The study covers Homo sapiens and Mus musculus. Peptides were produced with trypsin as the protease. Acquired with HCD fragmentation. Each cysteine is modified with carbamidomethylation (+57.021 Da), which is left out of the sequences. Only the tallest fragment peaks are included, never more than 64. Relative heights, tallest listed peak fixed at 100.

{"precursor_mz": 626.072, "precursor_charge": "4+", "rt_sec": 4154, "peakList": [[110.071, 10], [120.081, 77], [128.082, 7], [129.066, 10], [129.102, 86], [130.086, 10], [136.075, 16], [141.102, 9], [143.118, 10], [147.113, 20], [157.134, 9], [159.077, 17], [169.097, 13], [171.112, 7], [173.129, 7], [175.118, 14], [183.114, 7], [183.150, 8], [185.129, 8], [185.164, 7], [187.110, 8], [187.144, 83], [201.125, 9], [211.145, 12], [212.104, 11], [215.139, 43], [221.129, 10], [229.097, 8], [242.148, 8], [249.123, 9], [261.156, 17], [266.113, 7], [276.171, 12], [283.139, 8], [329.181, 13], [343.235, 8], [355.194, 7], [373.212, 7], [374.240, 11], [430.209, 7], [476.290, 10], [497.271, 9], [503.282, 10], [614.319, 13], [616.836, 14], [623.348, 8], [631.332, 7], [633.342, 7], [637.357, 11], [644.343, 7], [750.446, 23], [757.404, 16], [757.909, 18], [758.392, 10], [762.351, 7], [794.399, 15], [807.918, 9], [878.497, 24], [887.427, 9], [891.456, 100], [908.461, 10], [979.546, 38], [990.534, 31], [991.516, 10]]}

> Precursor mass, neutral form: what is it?
It comes to 2500.259 Da, via (m/z − 1.00728) × 4.

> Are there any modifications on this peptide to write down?
No, none to report.

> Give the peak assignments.
* 147.113 = y1
* 261.156 = y3
* 374.240 = y4
* 503.282 = y5
* 631.332 = y6
* 794.399 = y7
* 891.456 = y8
* 990.534 = y9
* 633.342 = y11++
* 757.404 = y13++
* 215.139 = b2
* 329.181 = b3
* 497.271 = b5
* 644.343 = b6
* 758.392 = b7
* 887.427 = b8
* 129.102 = y1-H2O
* 130.086 = y1-NH3
* 187.110 = y2-NH3
* 614.319 = y6-NH3
* 187.144 = a2
* 141.102 = internal-PA-CO
* 143.118 = internal-LG-CO
* 169.097 = internal-PA
* 171.112 = internal-LG
* 212.104 = internal-NP
* 221.129 = internal-TF-CO
* 249.123 = internal-TF
* 276.171 = internal-FK
* 283.139 = internal-NPA
* 430.209 = internal-NPAF
* 476.290 = internal-TFKV
* 120.081 = immonium F
* 136.075 = immonium Y
* 757.909 = y13++ iso1

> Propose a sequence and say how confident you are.
1. TLNPAFNETFTFKVPYQELGGK - very strong

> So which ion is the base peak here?
m/z 891.456 represents y8, namely the last 8 residues (PYQELGGK), charge 1+.

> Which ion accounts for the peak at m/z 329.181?
m/z 329.181 is labelled b3, which refers to the first 3 residues (TLN), charge 1+.

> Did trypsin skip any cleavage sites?
Missed sites: 1, after K13.